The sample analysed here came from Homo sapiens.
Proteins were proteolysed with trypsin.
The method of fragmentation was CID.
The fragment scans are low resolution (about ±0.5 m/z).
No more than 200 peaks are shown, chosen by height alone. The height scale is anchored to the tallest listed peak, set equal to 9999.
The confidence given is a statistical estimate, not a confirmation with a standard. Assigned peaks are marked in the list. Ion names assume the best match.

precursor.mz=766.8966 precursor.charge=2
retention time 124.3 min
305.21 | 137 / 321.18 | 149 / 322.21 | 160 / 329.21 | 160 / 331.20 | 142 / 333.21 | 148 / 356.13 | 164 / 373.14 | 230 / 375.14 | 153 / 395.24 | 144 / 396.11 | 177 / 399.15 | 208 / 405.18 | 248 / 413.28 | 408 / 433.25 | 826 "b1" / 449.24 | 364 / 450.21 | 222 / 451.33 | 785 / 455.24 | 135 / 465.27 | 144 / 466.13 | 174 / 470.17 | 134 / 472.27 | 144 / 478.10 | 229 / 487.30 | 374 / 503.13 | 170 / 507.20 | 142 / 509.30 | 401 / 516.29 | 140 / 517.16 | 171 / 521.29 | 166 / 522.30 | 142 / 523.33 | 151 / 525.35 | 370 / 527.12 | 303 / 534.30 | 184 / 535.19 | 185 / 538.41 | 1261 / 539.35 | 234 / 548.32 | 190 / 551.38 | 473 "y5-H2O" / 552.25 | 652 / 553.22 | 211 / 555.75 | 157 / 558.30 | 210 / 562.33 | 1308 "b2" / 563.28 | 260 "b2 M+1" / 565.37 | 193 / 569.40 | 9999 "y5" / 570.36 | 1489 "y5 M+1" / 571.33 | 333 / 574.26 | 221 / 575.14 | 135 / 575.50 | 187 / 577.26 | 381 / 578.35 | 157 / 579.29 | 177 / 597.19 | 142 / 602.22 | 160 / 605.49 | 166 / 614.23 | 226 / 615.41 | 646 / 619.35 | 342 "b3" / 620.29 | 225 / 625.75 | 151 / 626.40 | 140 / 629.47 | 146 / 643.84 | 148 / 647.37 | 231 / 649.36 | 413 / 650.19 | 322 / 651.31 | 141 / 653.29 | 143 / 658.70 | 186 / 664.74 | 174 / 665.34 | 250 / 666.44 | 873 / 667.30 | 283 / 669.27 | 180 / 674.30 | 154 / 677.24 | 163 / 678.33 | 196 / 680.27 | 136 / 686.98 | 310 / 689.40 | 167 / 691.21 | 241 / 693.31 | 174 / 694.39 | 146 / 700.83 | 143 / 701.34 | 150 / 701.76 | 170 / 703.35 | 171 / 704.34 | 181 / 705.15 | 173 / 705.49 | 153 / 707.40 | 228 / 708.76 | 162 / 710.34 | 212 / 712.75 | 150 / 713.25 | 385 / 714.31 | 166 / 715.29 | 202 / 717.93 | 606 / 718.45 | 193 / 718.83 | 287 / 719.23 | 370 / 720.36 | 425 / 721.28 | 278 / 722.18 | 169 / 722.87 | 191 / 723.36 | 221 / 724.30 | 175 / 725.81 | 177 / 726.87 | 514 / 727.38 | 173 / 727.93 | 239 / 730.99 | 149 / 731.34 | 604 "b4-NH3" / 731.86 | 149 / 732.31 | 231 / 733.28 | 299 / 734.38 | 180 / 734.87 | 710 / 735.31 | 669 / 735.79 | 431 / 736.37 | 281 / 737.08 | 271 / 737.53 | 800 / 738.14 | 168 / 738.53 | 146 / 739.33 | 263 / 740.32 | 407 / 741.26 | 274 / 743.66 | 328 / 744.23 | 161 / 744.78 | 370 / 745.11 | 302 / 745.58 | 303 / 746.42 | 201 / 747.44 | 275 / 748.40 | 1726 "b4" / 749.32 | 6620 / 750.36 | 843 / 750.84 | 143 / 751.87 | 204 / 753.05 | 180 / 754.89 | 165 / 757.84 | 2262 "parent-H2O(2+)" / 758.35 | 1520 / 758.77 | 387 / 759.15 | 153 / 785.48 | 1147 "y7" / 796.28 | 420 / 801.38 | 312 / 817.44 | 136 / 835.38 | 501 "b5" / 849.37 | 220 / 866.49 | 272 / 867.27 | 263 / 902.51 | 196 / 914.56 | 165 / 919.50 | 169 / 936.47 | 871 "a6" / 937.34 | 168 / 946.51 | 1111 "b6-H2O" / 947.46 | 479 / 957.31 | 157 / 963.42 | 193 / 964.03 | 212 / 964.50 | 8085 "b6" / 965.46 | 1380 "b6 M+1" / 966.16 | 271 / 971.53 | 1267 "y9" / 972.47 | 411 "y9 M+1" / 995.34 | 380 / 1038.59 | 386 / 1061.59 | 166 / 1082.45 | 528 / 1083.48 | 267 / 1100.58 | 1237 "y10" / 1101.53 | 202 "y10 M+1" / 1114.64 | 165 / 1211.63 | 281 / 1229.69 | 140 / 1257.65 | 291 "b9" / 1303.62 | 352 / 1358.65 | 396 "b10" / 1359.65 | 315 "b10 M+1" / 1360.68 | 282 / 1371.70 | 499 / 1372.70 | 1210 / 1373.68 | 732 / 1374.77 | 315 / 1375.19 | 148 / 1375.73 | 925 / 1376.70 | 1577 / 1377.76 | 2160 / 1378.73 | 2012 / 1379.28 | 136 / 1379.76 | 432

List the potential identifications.
(tmtpro)-QEGESEPPVTR, probability 0.99

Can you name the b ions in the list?
b1, b2, b3, b4, b5, b6, b9 and b10.

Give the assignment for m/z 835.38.
The peak at m/z 835.38 is assigned to b5, which represents the first 5 residues (QEGES), charge 1+.